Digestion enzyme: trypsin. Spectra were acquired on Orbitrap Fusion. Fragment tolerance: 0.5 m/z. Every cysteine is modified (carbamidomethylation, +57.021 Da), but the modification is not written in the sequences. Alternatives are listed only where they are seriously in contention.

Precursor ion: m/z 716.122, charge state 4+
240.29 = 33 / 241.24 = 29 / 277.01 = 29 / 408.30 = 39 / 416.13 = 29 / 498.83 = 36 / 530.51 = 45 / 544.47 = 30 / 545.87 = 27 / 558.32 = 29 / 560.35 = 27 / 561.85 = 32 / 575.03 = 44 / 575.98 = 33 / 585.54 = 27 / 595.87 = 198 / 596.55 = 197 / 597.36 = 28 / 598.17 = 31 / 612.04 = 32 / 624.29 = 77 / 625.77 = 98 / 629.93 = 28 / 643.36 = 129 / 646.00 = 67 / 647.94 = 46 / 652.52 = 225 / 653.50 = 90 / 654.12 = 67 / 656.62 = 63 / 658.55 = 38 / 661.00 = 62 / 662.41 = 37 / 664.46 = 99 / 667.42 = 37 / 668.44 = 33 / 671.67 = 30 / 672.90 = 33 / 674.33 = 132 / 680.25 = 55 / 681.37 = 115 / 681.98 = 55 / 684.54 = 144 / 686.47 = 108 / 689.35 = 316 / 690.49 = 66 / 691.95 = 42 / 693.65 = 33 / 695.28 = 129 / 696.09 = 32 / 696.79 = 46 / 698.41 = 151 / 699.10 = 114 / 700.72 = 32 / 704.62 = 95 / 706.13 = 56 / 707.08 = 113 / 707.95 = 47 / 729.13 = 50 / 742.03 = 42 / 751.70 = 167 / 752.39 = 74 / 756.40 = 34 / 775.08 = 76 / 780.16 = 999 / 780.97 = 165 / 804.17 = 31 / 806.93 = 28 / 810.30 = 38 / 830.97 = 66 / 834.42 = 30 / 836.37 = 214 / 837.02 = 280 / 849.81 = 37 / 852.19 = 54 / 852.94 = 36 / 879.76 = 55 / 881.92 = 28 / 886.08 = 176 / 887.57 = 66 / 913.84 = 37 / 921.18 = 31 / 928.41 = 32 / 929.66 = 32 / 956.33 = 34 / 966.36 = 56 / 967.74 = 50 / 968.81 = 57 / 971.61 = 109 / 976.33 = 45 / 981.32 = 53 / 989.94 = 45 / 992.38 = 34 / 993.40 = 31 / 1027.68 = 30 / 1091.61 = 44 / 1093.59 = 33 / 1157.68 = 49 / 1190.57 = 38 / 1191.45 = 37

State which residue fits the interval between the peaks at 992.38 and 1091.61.
Observed difference: 99.23. Matching residue: valine (V). Residue mass: 99.07.

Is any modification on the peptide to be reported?
Modifications to report: none.

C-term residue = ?
Residue: lysine (K).

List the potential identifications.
{"EFVGDEPFAVVLGDDIVYNPEKPALK": "firm, 99%"}

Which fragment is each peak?
277.01	b2+
595.87	b11++
652.52	b12++
751.70	y13++
780.16	y14++
836.37	y15++
886.08	y16++
992.38	b9+
1091.61	b10+
1190.57	b11+

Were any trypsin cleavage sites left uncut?
The peptide contains none.

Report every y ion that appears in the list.
y13, y14, y15 and y16.

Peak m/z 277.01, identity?
What appears at m/z 277.01 is b2+, namely the first 2 residues (EF), charge 1+.